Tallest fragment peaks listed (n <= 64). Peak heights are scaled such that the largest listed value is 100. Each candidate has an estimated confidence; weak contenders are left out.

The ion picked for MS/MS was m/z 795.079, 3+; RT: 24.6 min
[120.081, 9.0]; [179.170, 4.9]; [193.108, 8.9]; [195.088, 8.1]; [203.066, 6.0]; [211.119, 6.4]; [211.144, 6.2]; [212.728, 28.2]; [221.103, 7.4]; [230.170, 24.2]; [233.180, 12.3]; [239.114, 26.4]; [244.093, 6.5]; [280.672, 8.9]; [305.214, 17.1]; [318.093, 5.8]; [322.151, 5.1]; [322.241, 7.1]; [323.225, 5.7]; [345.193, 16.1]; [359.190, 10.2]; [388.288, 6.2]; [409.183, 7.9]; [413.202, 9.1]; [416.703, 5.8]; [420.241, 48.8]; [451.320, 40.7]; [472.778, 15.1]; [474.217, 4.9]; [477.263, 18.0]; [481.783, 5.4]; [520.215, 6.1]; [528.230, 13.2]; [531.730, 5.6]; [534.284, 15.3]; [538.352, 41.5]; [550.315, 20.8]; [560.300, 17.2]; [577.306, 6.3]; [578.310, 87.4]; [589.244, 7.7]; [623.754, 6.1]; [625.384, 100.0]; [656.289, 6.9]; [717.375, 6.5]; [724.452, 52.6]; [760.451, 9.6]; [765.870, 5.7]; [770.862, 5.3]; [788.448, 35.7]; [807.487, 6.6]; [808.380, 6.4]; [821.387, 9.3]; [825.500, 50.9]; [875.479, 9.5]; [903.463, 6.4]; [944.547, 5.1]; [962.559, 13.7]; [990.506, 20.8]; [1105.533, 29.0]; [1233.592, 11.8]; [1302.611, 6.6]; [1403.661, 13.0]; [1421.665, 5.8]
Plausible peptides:
1. (+304.21)-DGTPLSDDQSTHTVSSK(+304.21): secure
Mods: a TMTpro tag on the N-terminus and a TMTpro tag on K17
Matched intensity: 77%
Backbone bonds with an ion: 14 of 16
Protein match: Inactive tyrosine-protein kinase 7 (Ptk7, A0A8I6ALM9)
Location: 174-190
Neutral mass: 2382.215 Da
Order taken from the database: P4-L5, S10-T11
Peak assignments: 625.384 = y_3, 578.310 = b_3, 724.452 = y_4, 825.500 = y_5, 420.241 = b_1, 538.352 = y_2, 451.320 = y_1, 788.448 = b_5, 1105.533 = b_8, 239.114 = int TH, 990.506 = b_7, 550.315 = a_3, 477.263 = b_2, 560.300 = b_3-H2O, 305.214 = tag ion, 472.778 = y_6-H2O^2+, 962.559 = y_6, 528.230 = int PLSDD, 1403.661 = b_11-H2O, 1233.592 = b_9, 760.451 = a_5, 875.479 = b_6, 821.387 = b_13-H2O^2+, 413.202 = int PLSD, 221.103 = int TH-H2O, 656.289 = int PLSDDQ, 807.487 = y_5-H2O, 1302.611 = b_10-H2O, 244.093 = int DQ, 903.463 = y_14^2+, 211.119 = int TH-CO, 211.144 = int PL, 203.066 = int SD, 318.093 = int SDD, 1421.665 = b_11, 481.783 = y_6^2+, 770.862 = b_12-H2O^2+, 944.547 = y_6-H2O

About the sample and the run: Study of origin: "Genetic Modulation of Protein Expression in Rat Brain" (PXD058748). The biological source of the sample is Rattus norvegicus. Recorded for this sample: material: whole brain. Proteolysis: trypsin. Acquisition: HCD on Orbitrap Fusion.